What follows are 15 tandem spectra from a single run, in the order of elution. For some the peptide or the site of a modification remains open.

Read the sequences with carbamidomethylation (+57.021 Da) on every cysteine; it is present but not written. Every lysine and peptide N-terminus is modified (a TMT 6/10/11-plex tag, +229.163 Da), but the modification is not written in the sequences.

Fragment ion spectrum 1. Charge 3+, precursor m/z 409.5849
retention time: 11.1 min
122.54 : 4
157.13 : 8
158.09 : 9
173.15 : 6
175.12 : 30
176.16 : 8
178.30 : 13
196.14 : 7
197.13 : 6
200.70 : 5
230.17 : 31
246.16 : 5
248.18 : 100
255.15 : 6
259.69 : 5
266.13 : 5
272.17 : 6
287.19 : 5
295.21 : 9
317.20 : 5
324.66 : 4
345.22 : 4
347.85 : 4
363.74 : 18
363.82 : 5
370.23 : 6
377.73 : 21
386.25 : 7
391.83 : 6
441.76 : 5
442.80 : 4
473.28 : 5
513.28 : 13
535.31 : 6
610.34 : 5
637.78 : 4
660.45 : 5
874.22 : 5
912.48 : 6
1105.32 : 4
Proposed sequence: unassigned

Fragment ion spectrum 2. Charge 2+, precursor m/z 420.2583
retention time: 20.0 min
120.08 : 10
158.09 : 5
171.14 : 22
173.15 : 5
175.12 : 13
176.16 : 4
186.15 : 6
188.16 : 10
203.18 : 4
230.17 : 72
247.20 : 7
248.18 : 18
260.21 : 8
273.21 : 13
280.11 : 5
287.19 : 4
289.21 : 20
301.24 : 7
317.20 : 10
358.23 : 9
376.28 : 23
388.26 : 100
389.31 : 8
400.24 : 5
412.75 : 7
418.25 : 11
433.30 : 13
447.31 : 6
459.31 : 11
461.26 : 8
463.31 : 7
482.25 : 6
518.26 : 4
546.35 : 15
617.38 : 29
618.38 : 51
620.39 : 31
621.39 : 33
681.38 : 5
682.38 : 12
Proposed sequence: unidentified

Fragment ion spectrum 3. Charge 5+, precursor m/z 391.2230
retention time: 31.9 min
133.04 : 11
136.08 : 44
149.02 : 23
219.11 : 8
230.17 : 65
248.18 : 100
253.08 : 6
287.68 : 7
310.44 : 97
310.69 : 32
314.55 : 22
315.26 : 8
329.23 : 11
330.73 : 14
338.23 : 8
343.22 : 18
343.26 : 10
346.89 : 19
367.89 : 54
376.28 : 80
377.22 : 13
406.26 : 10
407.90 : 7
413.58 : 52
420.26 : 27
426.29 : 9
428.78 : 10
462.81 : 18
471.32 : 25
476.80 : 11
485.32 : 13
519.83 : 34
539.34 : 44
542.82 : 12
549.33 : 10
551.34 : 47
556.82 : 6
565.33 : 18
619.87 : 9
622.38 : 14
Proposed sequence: none found

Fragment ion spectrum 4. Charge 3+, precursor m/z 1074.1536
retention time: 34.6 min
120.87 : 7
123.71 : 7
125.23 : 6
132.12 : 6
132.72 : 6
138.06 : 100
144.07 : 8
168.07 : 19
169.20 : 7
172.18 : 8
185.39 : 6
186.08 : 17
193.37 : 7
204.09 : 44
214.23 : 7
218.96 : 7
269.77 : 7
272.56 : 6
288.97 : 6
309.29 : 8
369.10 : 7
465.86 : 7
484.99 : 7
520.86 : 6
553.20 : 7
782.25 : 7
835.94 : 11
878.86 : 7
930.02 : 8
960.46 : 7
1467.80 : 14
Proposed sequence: no reliable match

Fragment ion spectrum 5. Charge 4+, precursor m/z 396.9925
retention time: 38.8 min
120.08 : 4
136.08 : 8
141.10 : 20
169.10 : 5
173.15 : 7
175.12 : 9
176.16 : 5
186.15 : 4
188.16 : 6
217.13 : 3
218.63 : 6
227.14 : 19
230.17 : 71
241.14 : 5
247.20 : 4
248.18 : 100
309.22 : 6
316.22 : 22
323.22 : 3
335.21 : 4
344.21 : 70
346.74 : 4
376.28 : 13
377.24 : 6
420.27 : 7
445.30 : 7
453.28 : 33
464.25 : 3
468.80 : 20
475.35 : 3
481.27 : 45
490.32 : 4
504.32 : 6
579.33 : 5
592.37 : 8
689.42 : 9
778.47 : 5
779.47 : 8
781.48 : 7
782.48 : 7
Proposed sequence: not identified

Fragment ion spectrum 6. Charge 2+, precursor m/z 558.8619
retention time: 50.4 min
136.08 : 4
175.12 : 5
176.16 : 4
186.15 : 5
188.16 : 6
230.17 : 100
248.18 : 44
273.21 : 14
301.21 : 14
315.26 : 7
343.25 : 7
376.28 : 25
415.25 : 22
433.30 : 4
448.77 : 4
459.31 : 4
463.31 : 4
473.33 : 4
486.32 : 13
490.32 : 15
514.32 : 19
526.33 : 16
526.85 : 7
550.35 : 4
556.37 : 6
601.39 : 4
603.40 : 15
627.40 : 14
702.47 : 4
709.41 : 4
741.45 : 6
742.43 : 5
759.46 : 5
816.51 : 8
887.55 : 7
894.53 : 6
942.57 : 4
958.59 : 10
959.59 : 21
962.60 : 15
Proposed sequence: AGGVLNK (moderate)
Ion assignments: 230.17 tag ion; 273.21 a1; 301.21 b1; 376.28 y1; 415.25 b3; 486.32 a4; 490.32 y2; 514.32 b4; 550.35 precursor-NH3²⁺; 603.40 y3; 627.40 b5; 702.47 y4; 741.45 b6; 816.51 y6

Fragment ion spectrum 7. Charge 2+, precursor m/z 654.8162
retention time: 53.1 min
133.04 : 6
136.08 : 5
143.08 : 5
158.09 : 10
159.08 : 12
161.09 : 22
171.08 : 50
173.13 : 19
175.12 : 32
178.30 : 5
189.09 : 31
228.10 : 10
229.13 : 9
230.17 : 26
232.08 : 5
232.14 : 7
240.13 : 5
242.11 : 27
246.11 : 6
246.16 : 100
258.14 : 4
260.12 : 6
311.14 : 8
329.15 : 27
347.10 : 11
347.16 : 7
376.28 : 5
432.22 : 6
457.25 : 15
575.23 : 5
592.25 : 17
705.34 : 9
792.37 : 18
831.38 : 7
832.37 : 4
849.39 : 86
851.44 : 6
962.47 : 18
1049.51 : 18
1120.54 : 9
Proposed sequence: none found

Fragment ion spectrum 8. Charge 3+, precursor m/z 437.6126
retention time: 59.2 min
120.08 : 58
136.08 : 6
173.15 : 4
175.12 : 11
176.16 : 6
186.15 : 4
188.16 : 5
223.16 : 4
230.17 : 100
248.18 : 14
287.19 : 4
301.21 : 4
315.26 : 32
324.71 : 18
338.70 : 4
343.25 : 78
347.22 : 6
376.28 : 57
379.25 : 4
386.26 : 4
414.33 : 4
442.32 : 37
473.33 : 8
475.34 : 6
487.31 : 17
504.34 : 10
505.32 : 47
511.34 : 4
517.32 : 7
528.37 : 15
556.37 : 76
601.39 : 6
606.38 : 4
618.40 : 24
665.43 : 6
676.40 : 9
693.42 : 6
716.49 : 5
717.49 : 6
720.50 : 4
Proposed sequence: IVNHLEK (strong)
Ion assignments: 230.17 tag ion; 315.26 a1; 338.70 b4-NH3²⁺; 343.25 b1; 347.22 b4²⁺; 376.28 y1; 414.33 a2; 442.32 b2; 487.31 y2-H2O; 505.32 y2; 528.37 a3; 556.37 b3; 618.40 y3; 665.43 a4; 676.40 b4-NH3; 693.42 b4

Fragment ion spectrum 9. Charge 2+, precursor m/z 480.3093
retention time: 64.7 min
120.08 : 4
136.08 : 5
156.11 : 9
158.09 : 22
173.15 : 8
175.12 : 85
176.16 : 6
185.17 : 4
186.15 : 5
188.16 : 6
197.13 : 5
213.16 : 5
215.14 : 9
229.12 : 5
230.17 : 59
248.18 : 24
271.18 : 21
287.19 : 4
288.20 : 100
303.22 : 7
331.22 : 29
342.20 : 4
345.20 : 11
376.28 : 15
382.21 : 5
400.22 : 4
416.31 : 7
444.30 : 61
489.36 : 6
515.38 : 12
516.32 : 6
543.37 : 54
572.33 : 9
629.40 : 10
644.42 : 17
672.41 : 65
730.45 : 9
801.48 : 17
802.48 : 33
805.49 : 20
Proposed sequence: unassigned

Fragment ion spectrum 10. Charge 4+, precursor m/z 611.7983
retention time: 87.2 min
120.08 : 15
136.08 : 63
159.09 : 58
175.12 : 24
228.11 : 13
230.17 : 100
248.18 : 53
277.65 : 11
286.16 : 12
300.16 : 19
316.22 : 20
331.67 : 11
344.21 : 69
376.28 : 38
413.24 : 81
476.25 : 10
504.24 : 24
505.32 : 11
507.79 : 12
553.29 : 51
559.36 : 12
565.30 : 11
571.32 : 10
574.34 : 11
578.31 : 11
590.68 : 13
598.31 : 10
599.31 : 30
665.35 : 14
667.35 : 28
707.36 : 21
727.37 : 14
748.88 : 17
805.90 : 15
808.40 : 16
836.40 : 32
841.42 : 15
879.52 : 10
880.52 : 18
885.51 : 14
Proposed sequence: not identified

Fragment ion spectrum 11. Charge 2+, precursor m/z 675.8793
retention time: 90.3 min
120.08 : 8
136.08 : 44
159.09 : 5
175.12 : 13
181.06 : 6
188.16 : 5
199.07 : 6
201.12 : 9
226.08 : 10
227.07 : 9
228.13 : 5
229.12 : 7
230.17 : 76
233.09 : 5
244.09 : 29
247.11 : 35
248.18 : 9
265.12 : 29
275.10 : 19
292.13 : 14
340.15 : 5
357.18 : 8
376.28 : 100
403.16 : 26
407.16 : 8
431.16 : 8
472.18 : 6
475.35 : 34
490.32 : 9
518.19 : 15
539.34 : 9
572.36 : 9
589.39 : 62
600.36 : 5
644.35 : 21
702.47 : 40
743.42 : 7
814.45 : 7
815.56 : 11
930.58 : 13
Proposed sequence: unassigned

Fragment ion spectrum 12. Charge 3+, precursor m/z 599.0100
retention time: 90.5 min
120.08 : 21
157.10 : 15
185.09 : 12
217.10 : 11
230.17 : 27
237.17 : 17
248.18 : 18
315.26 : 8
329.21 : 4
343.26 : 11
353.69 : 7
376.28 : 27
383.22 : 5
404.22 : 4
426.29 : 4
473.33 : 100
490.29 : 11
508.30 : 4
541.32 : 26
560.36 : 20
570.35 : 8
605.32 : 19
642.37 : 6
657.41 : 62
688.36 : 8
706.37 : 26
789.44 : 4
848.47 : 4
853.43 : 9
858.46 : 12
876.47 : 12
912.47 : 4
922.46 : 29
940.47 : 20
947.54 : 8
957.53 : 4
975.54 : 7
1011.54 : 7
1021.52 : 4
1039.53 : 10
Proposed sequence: no reliable match

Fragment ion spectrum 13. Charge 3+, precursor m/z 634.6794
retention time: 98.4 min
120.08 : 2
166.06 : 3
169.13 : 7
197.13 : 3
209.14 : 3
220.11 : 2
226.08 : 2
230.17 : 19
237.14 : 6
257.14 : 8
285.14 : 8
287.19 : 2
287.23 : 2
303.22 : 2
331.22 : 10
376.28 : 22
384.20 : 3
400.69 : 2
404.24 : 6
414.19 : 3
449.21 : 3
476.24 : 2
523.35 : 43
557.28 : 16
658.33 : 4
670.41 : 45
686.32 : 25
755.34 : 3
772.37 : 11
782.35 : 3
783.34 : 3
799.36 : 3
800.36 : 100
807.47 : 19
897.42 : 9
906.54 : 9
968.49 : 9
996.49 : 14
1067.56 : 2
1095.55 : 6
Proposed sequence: none found

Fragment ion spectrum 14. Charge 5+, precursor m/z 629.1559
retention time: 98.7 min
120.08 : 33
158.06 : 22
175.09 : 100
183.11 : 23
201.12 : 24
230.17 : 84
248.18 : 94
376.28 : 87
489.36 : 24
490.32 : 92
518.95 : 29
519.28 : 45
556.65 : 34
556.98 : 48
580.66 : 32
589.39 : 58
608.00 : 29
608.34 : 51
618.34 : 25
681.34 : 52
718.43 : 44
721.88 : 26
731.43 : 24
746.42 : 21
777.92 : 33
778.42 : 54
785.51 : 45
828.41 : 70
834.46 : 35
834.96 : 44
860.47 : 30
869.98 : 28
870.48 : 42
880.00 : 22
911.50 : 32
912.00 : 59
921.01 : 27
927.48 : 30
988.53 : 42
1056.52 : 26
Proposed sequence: not identified

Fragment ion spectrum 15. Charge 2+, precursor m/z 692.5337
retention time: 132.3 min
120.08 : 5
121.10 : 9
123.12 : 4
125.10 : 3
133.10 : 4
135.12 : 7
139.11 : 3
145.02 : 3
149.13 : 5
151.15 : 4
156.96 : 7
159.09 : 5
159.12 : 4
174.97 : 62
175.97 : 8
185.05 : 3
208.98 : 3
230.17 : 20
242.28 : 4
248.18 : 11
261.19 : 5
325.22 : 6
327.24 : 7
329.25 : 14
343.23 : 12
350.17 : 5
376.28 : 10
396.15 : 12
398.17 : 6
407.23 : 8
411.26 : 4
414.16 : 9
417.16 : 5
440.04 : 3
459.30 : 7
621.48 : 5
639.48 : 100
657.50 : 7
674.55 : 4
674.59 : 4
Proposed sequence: not identified

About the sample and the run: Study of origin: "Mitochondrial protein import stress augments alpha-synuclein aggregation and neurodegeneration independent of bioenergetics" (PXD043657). The sample was taken from Mus musculus. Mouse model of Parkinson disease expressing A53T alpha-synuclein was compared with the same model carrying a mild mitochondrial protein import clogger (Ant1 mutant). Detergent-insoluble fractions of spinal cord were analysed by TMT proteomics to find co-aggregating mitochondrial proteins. Experimental condition: material: spinal cord, Triton X-100 insoluble fraction; extract: 0.5% Triton X-100 insoluble fraction. Peptides were generated by digestion with trypsin. Spectra were acquired on Orbitrap Fusion Lumos.